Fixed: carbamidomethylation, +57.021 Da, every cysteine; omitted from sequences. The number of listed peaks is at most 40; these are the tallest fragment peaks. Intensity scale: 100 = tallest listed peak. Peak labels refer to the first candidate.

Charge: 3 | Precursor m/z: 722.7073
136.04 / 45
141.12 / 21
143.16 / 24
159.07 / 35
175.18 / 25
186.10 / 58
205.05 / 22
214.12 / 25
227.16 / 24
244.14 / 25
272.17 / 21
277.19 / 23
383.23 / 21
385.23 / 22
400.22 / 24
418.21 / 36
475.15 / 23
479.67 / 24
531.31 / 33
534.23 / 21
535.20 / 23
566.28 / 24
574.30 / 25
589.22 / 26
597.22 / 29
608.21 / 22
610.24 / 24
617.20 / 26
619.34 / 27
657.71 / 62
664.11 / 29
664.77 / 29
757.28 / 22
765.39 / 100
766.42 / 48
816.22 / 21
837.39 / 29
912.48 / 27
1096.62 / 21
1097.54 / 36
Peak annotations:
- imm Y, 136.04
- y3^2+, 159.07
- a2, 186.10
- b2, 214.12
- y7^2+, 383.23
- y4-H2O or b4-H2O, 400.22
- y4, 418.21
- y5, 531.31
- y7, 765.39
- y7 13C, 766.42
- y8, 912.48
- y10, 1096.62
Best candidate: NVGM(ox)VFQDYALFPHLTVAK (0.90)
Monoisotopic mass: 2165.0979 Da
Precursor mass error: +1.0 ppm
Share of listed intensity explained: 39%
Backbone bonds with an ion: 7 of 18
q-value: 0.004
Protein match: ABC-type quaternary amine transporter (Tery_3222, Q10ZI4)
Location: 85-103
Organism: Trichodesmium erythraeum
Order not shown by the fragments: N1-V2, G3-Y9, A10-L11, P13-H14, V17-K19

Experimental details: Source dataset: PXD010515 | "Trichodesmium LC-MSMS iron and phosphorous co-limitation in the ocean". Biological source: Trichodesmium erythraeum IMS101. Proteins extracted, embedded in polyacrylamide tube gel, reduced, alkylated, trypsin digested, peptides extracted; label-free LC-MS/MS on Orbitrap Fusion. Sample details: strain: IMS101. The proteins underwent trypsin digestion. The instrument was Orbitrap Fusion. Fragment tolerance: 0.5 m/z.